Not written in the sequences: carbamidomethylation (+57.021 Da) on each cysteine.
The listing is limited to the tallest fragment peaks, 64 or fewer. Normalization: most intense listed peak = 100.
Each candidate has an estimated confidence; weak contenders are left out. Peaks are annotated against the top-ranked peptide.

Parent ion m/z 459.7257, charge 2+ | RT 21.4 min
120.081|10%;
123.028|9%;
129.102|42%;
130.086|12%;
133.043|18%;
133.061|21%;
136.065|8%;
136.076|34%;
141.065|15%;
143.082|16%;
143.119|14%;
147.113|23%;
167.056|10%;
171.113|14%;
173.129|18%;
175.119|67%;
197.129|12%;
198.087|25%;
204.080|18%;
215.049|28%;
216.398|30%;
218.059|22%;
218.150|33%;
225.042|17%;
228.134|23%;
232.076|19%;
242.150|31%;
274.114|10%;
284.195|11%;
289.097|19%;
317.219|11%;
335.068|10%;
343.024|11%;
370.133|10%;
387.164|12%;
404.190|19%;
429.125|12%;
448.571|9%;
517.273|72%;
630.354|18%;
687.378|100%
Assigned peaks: 133.043: Imm-C(cam), 175.119: y1, 204.080: a2, 232.076: b2, 284.195: internal GIL, 289.097: b3, 387.164: y3-NH3, 404.190: y3, 517.273: y4, 630.354: y5, 687.378: y6
Proposed peptide: ACGILNDR, probability 99%
Elemental formula: C36H63N13O13S
Bond coverage: 5 of 7
Taxon: Planoprotostelium fungivorum

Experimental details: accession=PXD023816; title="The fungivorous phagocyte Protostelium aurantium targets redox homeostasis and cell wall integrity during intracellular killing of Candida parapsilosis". Species in the dataset: Lodderomyces parapsilosis and Planoprotostelium fungivorum. Proteins were cut into peptides with trypsin. These spectra were measured on Q Exactive HF.